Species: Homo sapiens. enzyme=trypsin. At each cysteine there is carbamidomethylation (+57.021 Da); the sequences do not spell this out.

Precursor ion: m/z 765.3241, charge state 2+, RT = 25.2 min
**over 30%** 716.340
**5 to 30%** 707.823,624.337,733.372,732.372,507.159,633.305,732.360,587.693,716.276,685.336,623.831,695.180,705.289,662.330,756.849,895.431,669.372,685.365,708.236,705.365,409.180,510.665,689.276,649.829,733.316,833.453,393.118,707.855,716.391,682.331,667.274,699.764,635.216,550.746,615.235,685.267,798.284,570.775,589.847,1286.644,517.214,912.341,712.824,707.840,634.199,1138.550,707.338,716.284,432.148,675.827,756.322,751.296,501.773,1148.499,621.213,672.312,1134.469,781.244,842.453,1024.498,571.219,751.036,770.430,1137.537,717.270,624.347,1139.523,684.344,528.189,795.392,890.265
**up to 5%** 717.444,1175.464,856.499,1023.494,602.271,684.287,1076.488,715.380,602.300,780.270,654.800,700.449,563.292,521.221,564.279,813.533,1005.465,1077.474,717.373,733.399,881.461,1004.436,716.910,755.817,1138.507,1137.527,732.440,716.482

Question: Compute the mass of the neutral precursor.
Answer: Computed: 1528.634 Da. Method: (m/z − 1.00728) × 2.

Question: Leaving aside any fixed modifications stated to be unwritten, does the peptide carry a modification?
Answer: Yes, modified as follows: phosphorylation on S1 and oxidation on M11.

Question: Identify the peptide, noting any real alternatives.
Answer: S[Phospho]PQNQYPAELM[Oxidation]R, confident

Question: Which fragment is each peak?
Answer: b3 = 393.118; b4-98 = 409.180; b4 = 507.159; y4 = 564.279; y10^2 = 633.305; b5 = 635.216; p-98^2 = 716.340; y6 = 732.372; p-18^2 = 756.322; b6-18 = 780.270; b6 = 798.284; y7 = 895.431; y8 = 1023.494; y8 iso1 = 1024.498; y9 = 1137.537; y9 iso1 = 1138.550

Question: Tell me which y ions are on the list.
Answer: y4, y6, y7, y8, y9 and y10.